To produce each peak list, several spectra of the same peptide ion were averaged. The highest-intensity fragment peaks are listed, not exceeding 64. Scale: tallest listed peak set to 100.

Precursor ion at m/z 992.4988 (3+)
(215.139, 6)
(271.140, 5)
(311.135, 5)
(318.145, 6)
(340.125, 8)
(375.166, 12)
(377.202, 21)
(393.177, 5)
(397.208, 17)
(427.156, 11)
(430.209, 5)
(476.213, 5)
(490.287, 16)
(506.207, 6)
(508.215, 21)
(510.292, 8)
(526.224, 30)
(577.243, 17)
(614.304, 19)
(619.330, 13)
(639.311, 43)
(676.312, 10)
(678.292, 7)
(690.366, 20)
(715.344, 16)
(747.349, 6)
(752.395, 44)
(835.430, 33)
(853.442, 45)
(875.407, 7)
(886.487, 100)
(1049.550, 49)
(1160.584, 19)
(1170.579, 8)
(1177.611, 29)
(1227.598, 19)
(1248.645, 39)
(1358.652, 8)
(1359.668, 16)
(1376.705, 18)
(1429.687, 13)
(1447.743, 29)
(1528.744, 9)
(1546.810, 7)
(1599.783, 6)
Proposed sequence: N(deam)SHSVIITPGYGMAVAQAQYPVAEITEK [very high, 99%]
Modified residues: deamidation on N1 | Formula: C132H207N33O43S | Intensity explained: 94% | Backbone bonds with an ion: 20 of 27 | Protein's organism: Escherichia coli | Order not shown by the fragments: N1-H3, P9-Y11, P21-V22, T26-K28
Fragment ions:
  886.487 y8
  1049.550 y9
  853.442 b8
  752.395 b7
  639.311 b6
  1248.645 y11
  835.430 b8-18
  526.224 b5
  1177.611 y10
  1447.743 y13
  508.215 b5-18
  377.202 y3
  690.366 y6
  1227.598 b12
  614.304 b12^2+
  1160.584 y10-17
  1376.705 y12
  397.208 int. PVAE
  577.243 int. PGYGMA
  490.287 y4
  1359.668 y12-17
  715.344 b14^2+
  619.330 y5
  1429.687 b14
  375.166 int. PGYG
  427.156 b4
  1528.744 b15
  510.292 int. PVAEI
  1358.652 b13
  1170.579 b11
  340.125 b3
  1546.810 y14
  1599.783 b16
  215.139 int. IT
  318.145 int. PGY
  506.207 int. PGYGM
  271.140 int. AQA

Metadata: The sample comes from Escherichia coli. Fragmentation by HCD.